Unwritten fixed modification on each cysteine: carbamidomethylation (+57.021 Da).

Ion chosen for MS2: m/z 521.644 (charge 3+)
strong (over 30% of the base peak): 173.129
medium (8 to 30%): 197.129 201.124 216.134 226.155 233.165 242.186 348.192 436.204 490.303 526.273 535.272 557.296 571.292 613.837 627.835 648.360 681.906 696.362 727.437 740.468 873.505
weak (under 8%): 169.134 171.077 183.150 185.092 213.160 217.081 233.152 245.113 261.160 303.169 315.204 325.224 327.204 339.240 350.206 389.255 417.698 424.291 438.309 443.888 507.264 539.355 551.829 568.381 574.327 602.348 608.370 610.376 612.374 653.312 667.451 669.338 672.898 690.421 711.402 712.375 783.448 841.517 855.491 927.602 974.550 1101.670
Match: SLFLKTPKIVSSKD (prob. 99%)
Calculated mass: 1561.9079 Da; Matched intensity: 65%; Protein match: L-lactate dehydrogenase A chain (Ldha, P06151); Protein positions: 69-82; Order not fixed by the main ion series: S1-L2, P7-K8, S11-D14
Fragment ions: 436.204 y4, 535.272 y5, 648.360 y6, 873.505 y8, 974.550 y9, 551.829 y10++, 608.370 y11++, 681.906 y12++, 201.124 b2, 348.192 b3, 690.421 b6, 245.113 y2-NH3, 855.491 y8-H2O, 672.898 y12-H2O++, 173.129 a2, 213.160 int IV, 216.134 int SK, 226.155 int PK, 233.165 int LF-CO, 242.186 int LK, 261.160 int LF, 303.169 int SSK, 327.204 int KTP, 339.240 int PKI, 389.255 int FLK, 438.309 int PKIV, 490.303 int FLKT, 612.374 int PKIVSS

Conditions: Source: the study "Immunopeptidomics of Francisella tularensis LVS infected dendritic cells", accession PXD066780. Proteolytic digestion was not part of the sample preparation. Spectra from Q Exactive.